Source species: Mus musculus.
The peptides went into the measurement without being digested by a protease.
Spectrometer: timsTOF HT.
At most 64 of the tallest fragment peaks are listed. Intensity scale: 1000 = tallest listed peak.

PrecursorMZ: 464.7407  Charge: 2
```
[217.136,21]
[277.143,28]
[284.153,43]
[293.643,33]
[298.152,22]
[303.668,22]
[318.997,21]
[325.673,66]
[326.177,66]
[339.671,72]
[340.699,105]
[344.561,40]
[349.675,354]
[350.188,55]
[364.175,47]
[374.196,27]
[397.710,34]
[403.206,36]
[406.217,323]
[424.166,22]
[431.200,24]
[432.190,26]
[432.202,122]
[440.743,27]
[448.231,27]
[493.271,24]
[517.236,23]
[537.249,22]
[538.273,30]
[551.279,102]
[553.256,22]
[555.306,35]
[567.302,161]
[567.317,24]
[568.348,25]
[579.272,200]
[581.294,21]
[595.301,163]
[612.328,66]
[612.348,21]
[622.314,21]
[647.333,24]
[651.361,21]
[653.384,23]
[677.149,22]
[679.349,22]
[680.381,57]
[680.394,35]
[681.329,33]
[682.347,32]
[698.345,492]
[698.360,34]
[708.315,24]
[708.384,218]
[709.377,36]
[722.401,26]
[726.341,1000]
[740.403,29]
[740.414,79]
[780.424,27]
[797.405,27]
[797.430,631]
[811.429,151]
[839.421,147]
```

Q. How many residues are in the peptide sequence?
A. 8 residues long.

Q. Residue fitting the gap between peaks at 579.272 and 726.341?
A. Here the gap is 147.069, a match for phenylalanine (F) with its residue mass of 147.068.

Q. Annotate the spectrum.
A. 653.384 [y5] | 740.414 [y6 +S] | 797.430 [y7 +G] | 432.202 [b4] | 579.272 [b5 +F] | 726.341 [b6 +F] | 839.421 [b7 +L] | 722.401 [y6-H2O] | 551.279 [a5] | 698.345 [a6] | 811.429 [a7] | 448.231 [int(GSRF)]

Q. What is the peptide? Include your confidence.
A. MGSRFFLA
Probability: 99%

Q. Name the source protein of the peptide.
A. Apolipoprotein C-II (Apoc2, Q05020), residues 1 to 8.

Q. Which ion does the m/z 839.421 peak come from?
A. The peak at m/z 839.421 is b7: the first 7 residues (MGSRFFL), charge 1+.